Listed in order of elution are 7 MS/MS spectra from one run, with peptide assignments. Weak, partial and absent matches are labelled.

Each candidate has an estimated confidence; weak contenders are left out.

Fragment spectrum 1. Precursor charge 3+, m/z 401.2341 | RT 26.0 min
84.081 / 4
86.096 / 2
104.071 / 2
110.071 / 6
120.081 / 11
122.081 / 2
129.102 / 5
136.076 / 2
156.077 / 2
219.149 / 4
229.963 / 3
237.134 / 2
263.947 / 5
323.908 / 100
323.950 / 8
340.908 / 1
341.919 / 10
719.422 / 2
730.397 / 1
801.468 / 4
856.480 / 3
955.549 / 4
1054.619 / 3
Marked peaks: y6 719.422, y7 856.480, y8 955.549, y9 1054.619, y1-H2O 129.102, a2 219.149, imm. K-NH3 84.081, imm. H 110.071, imm. F 120.081
ID: FVVHMKQKGK, highly likely, 90%
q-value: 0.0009 | Protein match: Protein S100-A10 (S100A10, P60903)

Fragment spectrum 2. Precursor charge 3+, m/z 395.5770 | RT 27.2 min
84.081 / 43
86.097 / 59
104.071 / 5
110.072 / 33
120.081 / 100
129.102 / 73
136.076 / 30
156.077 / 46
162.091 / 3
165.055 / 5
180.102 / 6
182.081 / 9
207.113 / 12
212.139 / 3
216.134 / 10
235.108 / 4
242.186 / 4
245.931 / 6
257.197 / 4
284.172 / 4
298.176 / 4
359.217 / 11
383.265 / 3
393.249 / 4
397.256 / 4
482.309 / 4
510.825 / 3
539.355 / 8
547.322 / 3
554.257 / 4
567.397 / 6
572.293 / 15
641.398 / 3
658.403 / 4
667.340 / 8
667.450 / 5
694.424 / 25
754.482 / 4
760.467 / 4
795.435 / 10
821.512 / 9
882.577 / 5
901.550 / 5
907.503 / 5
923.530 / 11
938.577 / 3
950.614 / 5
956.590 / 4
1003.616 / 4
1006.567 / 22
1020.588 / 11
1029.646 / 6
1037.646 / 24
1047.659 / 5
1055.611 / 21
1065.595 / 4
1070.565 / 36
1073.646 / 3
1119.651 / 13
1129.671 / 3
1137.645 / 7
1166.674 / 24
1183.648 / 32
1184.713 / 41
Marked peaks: y1 156.077, y2 284.172, y3 397.256, y6 694.424, y8 950.614, y9 1037.646, b2 235.108, b8 901.550, b9 1029.646, a2 207.113, p 1184.713, int(PSL) 298.176, int(PSLIK) 539.355, imm. K-NH3 84.081, imm. L/I 86.097, imm. H 110.072, imm. F 120.081
ID: FSKKPSLIKH, almost certain, 99%
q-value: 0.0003 | Protein match: Zinc finger protein 84 (ZNF84, P51523)
Probable co-eluting peptide: IM(ox)KKIRESY [z=3] - y1 182.081, y4 554.257, y5 667.340, y6 795.435, y7 923.530, y8 1070.565

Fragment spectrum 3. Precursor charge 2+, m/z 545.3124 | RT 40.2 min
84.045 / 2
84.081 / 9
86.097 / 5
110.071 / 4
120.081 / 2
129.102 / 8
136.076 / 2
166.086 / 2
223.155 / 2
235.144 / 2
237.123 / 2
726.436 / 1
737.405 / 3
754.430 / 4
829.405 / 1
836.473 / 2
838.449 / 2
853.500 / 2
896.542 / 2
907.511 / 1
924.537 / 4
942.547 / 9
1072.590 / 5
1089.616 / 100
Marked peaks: y1 166.086, y2 237.123, b6 754.430, b7 853.500, b8 924.537, b6-NH3 737.405, b7-NH3 836.473, b8-NH3 907.511, a6 726.436, a8 896.542, p 1089.616, imm. E-H2O 84.045, imm. L/I 86.097, imm. F 120.081
ID: LRRAQEVAF, about even, 55%; alternatively RARLQEVAF, less likely, 30%; alternatively none of these, less likely, 15%
Different peptides fit this precursor.

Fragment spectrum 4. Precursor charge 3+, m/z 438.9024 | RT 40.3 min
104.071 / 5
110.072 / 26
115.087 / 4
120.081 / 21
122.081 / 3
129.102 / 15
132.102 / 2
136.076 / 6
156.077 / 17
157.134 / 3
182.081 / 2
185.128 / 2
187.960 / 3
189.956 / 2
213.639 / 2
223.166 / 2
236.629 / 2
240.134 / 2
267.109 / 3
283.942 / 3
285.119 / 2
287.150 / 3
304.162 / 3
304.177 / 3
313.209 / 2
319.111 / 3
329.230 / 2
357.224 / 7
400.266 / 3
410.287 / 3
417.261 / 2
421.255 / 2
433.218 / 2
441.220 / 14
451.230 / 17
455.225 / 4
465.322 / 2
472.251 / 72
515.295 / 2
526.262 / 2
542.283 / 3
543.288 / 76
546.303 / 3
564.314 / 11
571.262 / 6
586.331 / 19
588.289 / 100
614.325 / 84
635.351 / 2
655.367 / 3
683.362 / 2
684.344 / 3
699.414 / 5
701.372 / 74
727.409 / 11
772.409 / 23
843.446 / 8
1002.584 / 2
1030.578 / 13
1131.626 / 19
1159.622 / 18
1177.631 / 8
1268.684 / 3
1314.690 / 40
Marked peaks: y1 156.077, y2 285.119, y3 441.220, y4 588.289, y5 701.372, y6 772.409, y7 843.446, b3 357.224, b4 472.251, b4++ 236.629, b5 543.288, b6 614.325, b7 727.409, b9 1030.578, b10 1159.622, y2-H2O 267.109, y4-NH3 571.262, y5-H2O 683.362, y5-NH3 684.344, b4-NH3 455.225, b5-NH3 526.262, a3 329.230, a5 515.295, a6 586.331, a7 699.414, a9 1002.584, a10 1131.626, p 1314.690, int(AL-CO) 157.134, int(AL) 185.128, int(FR) 304.177, int(LFR) 417.261, int(FRE) 433.218, int(LFRE) 546.303, imm. H 110.072, imm. F 120.081
ID: RSIDAALFREH, almost certain, 99%
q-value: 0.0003 | Protein match: Proline-rich transmembrane protein 3 (PRRT3, Q5FWE3)

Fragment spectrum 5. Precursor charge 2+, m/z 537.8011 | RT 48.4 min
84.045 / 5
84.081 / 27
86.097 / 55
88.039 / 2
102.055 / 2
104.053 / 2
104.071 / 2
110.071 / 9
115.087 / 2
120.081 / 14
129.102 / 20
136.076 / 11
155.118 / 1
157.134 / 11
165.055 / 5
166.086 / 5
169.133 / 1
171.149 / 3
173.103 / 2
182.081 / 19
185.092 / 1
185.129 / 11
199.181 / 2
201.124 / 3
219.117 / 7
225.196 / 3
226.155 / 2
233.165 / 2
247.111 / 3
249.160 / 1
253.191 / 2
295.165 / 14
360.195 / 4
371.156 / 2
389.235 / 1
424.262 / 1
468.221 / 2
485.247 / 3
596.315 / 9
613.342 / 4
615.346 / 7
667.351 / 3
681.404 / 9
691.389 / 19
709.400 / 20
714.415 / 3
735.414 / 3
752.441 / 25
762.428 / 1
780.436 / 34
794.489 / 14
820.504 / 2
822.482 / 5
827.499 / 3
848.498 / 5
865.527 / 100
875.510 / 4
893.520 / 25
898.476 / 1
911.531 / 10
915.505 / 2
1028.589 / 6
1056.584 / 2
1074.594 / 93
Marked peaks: y1 182.081, y2 295.165, b4 468.221, b5 596.315, b6 709.400, b7 780.436, b8 893.520, b6-H2O 691.389, b7-H2O 762.428, b8-H2O 875.510, a1 84.045, a6 681.404, a7 752.441, a8 865.527, p 1074.594, imm. K-NH3 84.081, imm. L/I 86.097, imm. E 102.055, imm. Y 136.076
ID: (pyro)-QAREKLALY, almost certain, 99%
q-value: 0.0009

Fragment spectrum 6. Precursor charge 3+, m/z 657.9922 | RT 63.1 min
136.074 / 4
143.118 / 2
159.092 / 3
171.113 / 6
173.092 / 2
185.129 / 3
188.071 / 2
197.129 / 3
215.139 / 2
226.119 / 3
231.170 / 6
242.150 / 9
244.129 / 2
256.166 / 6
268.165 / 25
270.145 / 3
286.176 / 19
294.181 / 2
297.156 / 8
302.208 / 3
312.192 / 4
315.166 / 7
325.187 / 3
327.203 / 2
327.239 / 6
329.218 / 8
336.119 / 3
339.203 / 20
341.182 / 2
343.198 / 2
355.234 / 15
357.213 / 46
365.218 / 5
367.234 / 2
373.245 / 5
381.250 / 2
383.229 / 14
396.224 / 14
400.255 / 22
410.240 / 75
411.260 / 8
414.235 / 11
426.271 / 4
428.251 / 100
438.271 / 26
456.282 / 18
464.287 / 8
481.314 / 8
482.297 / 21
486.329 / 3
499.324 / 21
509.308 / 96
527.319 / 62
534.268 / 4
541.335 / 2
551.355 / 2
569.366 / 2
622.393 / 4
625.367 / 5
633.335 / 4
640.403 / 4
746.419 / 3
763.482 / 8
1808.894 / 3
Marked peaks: y4 534.268, y5 633.335, y6 746.419, y15 1808.894, b3 336.119, imm. Y 136.074, imm. W 159.092
ID: YGDLNGKEYWLVKNSW, highly likely, 90%
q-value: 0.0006 | Protein match: Cathepsin S (CTSS, P25774)
Probable co-eluting peptide: LAGLTALEANDPFANKDDP [z=3] - b2 185.129, b3 242.150, b4 355.234, b5 456.282, b6 527.319, b7 640.403

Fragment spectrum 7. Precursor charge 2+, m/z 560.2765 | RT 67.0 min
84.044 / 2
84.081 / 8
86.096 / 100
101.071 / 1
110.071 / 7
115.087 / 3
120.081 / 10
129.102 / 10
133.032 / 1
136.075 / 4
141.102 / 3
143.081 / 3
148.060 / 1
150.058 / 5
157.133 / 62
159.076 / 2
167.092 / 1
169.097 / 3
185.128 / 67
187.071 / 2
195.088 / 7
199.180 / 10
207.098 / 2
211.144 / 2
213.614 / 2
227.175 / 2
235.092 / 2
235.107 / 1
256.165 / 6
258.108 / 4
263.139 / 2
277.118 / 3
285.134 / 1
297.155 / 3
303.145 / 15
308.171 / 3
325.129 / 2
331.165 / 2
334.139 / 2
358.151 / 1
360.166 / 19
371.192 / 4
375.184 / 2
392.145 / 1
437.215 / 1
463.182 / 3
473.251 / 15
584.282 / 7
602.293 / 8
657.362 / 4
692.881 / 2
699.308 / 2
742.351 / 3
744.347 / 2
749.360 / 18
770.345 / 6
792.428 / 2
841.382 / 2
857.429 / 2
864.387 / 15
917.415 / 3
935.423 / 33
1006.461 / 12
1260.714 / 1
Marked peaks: y2 303.145, y3 360.166, y4 473.251, y5 602.293, y6 749.360, y6++ 375.184, y7 864.387, y8 935.423, y9 1006.461, b2 185.128, b3 256.165, b4 371.192, y2-H2O 285.134, y5-H2O 584.282, y8-H2O 917.415, a2 157.133, int(AA-CO) 115.087, int(AA) 143.081, int(AD-CO) 159.076, int(GH-CO) 167.092, int(AD) 187.071, int(GH) 195.088, int(AAD) 258.108, int(FE) 277.118, int(IGH) 308.171, int(ADF) 334.139, int(DFE) 392.145, int(EIGH) 437.215, int(ADFE) 463.182, imm. E-H2O 84.044, imm. L/I 86.096, imm. H 110.071, imm. F 120.081
ID: LAADFEIGHF, almost certain, 99%
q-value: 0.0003 | Protein match: Nucleosome assembly protein 1-like 1 (NAP1L1, P55209)

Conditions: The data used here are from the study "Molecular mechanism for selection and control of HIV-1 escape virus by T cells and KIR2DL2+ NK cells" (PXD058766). The study covers Homo sapiens and Human immunodeficiency virus 1. Keep in mind that nobody digested this sample with a protease before measuring it. These spectra were measured on Q Exactive HF.